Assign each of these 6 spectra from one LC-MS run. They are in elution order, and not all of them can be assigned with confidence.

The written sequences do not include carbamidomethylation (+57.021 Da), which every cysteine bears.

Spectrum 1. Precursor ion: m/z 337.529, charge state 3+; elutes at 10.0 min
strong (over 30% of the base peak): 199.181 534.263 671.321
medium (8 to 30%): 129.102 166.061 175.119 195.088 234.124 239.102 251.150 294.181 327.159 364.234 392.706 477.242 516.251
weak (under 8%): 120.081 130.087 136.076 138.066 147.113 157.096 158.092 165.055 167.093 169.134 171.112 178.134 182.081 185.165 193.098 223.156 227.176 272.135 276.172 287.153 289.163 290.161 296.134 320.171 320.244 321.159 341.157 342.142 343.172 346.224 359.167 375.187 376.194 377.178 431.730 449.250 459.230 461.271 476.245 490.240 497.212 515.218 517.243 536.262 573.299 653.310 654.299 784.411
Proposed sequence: LLHAETK[+43.0058]R
Probability: 0.45
Also possible: something unlisted, 0.55
Precursor neutral mass: 1009.565 Da
Ions assigned: 175.12 [y1], 346.22 [y2], 784.41 [y6], 392.71 [y6^2], 449.25 [y7^2], 227.18 [b2], 364.23 [b3], 158.09 [y1-NH3], 199.18 [a2]

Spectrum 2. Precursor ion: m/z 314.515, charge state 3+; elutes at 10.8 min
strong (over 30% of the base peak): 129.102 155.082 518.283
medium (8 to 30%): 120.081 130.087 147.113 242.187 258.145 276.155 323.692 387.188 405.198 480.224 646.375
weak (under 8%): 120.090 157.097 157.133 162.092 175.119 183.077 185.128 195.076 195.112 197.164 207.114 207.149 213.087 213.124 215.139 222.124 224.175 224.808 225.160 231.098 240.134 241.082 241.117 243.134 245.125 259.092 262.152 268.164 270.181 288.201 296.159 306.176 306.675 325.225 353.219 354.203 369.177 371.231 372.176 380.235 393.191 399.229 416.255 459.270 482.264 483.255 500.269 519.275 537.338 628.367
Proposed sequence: [-18.0106]-EALKLEEK
Probability: 0.75
Also possible: something unlisted, 0.25
Precursor neutral mass: 940.523 Da
Ions assigned: 147.11 [y1], 276.16 [y2], 405.20 [y3], 518.28 [y4], 646.38 [y5], 323.69 [y5^2], 380.24 [y6^2], 183.08 [b2], 296.16 [b3], 537.34 [b5], 129.10 [y1-H2O], 130.09 [y1-NH3], 258.15 [y2-H2O], 387.19 [y3-H2O], 500.27 [y4-H2O], 628.37 [y5-H2O], 371.23 [y6-H2O^2], 155.08 [a2], 268.16 [a3], 157.13 [int AL-CO], 185.13 [int AL], 215.14 [int LE-CO], 231.10 [int EE-CO], 241.08 [int EE-H2O], 242.19 [int LK], 243.13 [int LE], 259.09 [int EE], 372.18 [int LEE]

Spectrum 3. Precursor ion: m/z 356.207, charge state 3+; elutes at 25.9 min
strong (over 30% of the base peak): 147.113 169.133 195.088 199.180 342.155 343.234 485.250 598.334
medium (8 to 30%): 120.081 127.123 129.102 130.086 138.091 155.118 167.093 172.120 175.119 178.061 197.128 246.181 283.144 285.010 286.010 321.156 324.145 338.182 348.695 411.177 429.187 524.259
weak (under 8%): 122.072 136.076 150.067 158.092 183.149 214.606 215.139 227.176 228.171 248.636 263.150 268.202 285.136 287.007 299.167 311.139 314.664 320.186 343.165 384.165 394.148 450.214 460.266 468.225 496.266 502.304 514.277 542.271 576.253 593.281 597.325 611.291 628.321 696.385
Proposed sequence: no peptide assigned
Precursor neutral mass: 1065.599 Da

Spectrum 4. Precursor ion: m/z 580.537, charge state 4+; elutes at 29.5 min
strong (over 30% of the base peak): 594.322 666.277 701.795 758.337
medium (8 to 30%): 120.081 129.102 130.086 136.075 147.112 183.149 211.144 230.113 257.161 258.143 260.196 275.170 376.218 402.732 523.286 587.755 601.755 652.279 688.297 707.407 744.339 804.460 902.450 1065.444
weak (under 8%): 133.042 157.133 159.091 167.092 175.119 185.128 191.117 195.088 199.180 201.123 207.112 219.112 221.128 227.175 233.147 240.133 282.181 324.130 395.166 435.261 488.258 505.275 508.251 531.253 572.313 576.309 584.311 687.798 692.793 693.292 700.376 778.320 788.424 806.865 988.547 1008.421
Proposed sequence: KGD[-18.0106]TFSCMVGHEALPLAFTQK
Probability: 0.45
Also possible: KGDT[-18.0106]FSCMVGHEALPLAFTQK, 0.30; KGDTFS[-18.0106]CMVGHEALPLAFTQK, 0.10; something unlisted, 0.15
Too few site-determining ions to place the modification firmly.
From protein: Immunoglobulin heavy constant alpha 1 (IGHA1, P01876)
Precursor neutral mass: 2318.119 Da
Ions assigned, taking the likeliest candidate: 147.11 [y1], 275.17 [y2], 376.22 [y3], 523.29 [y4], 594.32 [y5], 707.41 [y6], 804.46 [y7], 402.73 [y7^2], 531.25 [b5], 778.32 [b7], 1008.42 [b9], 1065.44 [b10], 601.76 [b11^2], 666.28 [b12^2], 701.80 [b13^2], 758.34 [b14^2], 806.87 [b15^2], 129.10 [y1-H2O], 130.09 [y1-NH3], 257.16 [y2-H2O], 258.14 [y2-NH3], 505.28 [y4-H2O], 576.31 [y5-H2O], 692.79 [b13-H2O^2], 157.13 [int AL-CO], 167.09 [int GH-CO], 183.15 [int LP-CO], 185.13 [int AL], 191.12 [int AF-CO], 195.09 [int GH], 211.14 [int LP], 219.11 [int AF], 230.11 [int TQ], 282.18 [int ALP], 324.13 [int GHE], 395.17 [int GHEA], 120.08 [imm F], 133.04 [imm C(cam)], 693.29 [b13-H2O^2 isotope]

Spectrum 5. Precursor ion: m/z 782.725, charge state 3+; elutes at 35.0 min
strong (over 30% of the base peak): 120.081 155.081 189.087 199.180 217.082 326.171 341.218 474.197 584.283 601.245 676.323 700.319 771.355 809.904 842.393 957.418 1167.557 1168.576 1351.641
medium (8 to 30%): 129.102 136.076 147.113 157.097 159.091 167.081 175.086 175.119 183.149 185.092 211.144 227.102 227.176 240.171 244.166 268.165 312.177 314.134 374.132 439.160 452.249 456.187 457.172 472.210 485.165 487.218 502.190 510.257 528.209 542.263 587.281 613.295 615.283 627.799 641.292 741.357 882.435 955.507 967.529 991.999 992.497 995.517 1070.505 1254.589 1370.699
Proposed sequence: LLQD[-18.0106]EFPGIPSPLDAAVECHR
Probability: 0.85
Also possible: something unlisted, 0.15
From protein: Hemopexin (HPX, P02790)
Precursor neutral mass: 2345.153 Da
Stretches of unproven order: Q3-D4, E5-F6, P7-G8
Ions assigned: 175.12 [y1], 312.18 [y2], 472.21 [y3], 601.25 [y4], 700.32 [y5], 771.36 [y6], 842.39 [y7], 957.42 [y8], 1070.51 [y9], 1167.56 [y10], 584.28 [y10^2], 1254.59 [y11], 627.80 [y11^2], 1351.64 [y12], 676.32 [y12^2], 809.90 [y15^2], 227.18 [b2], 452.25 [b4], 882.44 [b8], 995.52 [b9], 199.18 [a2], 967.53 [a9], 155.08 [int PG], 157.10 [int PS-CO], 167.08 [int PS-H2O], 183.15 [int IP-CO], 185.09 [int PS], 211.14 [int IP], 268.17 [int PGI], 326.17 [int PLD], 374.13 [int D[-18.0106]EF], 502.19 [int QD[-18.0106]EF], 510.26 [int PSPLD], 120.08 [imm F]

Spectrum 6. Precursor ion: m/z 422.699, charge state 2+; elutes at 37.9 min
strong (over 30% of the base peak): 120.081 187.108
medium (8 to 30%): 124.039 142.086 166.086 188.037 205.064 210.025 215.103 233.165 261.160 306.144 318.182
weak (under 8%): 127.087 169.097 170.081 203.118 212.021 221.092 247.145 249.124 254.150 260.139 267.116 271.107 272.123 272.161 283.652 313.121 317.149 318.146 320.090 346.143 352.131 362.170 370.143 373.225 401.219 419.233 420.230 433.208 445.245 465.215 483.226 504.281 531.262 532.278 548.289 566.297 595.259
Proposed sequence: DVFLGM[+15.9949]F
Probability: 0.70
Also possible: something unlisted, 0.30
Precursor neutral mass: 843.383 Da
Ions assigned: 166.09 [y1], 313.12 [y2], 370.14 [y3], 483.23 [y4], 215.10 [b2], 362.17 [b3], 532.28 [b5], 249.12 [y2-CH4SO], 306.14 [y3-CH4SO], 352.13 [y3-H2O], 465.22 [y4-H2O], 566.30 [y5-CH4SO], 187.11 [a2], 504.28 [a5], 205.06 [int GM[+15.9949]], 233.17 [int FL-CO], 247.15 [int VF], 261.16 [int FL], 318.15 [int LGM[+15.9949]], 318.18 [int FLG], 120.08 [imm F]

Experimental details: In terms of species, the sample is from Homo sapiens. Conditions of this sample: material: serum; clinical group: HLA-conferred type 1 diabetes risk; time: time of delivery. Proteins were cut into peptides with trypsin. Tandem mass spectra were obtained on Q Exactive HF by means of HCD fragmentation.